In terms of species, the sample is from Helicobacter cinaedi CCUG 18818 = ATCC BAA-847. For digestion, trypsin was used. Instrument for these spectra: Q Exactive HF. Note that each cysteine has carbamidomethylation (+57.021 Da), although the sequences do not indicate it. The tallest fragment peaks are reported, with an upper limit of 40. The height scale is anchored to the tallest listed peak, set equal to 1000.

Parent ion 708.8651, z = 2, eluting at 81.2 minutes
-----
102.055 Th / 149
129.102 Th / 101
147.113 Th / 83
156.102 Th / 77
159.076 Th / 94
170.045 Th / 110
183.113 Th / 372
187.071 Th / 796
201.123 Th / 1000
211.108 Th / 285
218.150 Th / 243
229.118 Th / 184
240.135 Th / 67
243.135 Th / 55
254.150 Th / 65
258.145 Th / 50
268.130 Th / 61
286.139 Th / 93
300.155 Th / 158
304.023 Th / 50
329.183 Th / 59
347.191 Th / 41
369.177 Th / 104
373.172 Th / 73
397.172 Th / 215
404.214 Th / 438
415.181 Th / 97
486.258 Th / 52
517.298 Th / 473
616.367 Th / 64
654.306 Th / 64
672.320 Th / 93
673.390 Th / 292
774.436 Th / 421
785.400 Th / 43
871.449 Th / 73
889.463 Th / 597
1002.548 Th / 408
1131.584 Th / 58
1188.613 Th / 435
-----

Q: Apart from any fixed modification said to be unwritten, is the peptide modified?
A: No, none to report.

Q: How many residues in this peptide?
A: The peptide is 14 residues long.

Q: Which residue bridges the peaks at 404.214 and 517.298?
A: The spacing comes out at 113.084. That corresponds to leucine or isoleucine (L/I), residue mass 113.084.

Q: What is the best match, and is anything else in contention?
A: EVGELDTGVLGEAK
Probability: 0.99

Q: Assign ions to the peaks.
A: 147.113 y1 | 218.150 y2 | 347.191 y3 | 404.214 y4 | 517.298 y5 | 616.367 y6 | 673.390 y7 | 774.436 y8 | 889.463 y9 | 1002.548 y10 | 1131.584 y11 | 1188.613 y12 | 229.118 b2 | 286.139 b3 | 415.181 b4 | 129.102 y1-H2O | 329.183 y3-H2O | 871.449 y9-H2O | 211.108 b2-H2O | 268.130 b3-H2O | 397.172 b4-H2O | 102.055 a1 | 201.123 a2 | 258.145 a3 | 159.076 internal TG | 187.071 internal GE | 243.135 internal EL | 300.155 internal GEL | 373.172 internal DTGV

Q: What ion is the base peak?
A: The peak at m/z 201.123 comes from a2, that is, the first 2 residues (EV), charge 1+, minus CO.